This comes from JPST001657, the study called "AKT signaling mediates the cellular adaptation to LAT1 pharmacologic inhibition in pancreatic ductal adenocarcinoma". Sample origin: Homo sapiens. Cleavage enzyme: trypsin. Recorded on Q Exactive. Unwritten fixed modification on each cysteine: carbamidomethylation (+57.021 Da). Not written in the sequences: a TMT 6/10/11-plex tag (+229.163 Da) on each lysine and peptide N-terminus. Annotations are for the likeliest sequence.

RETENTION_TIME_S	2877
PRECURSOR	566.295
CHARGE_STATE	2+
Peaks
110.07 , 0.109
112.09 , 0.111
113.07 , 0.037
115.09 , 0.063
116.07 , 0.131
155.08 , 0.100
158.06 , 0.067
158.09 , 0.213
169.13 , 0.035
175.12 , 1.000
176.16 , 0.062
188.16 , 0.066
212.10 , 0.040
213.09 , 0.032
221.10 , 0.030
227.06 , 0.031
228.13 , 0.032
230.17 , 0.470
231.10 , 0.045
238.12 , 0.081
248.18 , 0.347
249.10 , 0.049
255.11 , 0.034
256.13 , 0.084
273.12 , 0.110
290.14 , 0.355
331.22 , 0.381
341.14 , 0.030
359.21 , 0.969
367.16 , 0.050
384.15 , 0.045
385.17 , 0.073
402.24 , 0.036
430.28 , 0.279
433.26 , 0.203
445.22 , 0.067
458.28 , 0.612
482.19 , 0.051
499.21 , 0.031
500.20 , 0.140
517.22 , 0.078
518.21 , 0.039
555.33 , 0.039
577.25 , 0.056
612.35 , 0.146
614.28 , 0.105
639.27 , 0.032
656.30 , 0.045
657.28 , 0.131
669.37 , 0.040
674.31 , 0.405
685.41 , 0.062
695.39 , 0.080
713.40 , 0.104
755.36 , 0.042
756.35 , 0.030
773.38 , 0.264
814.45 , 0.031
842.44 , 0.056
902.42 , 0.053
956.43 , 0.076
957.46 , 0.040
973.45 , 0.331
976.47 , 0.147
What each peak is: 175.12 [y1]; 359.21 [b1]; 458.28 [b2]; 230.17 [whole tag]; 674.31 [y6]; 331.22 [a1]; 290.14 [y2]; 430.28 [a2]; 773.38 [y7]; 158.09 [y1-17]; 612.35 [b4]; 500.20 [PGTED internal]; 657.28 [y6-17]; 112.09 [imm(R-17)]; 273.12 [y2-17]; 713.40 [b5]; 155.08 [PG internal]; 256.13 [PGT internal]; 238.12 [PGT-18 internal]; 695.39 [b5-18]; 385.17 [PGTE internal]; 685.41 [a5]; 577.25 [y5]; 842.44 [b6]; 231.10 [TE internal]; 656.30 [y6-18]; 755.36 [y7-18]; 957.46 [b7]; 555.33 [b3]; 213.09 [TE-18 internal]; 814.45 [a6]; 756.35 [y7-17]
Leading candidate: EVPGTEDR
Confidence: 99%
Calculated mass: 1130.5771 Da
Bonds covered: 7 of 7
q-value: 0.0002
Protein: Nuclear receptor coactivator 4 (NCOA4, Q13772)
Residues: 510-517
Species: Homo sapiens
Observed mass: 1130.575 Da
Stretches of unproven order: none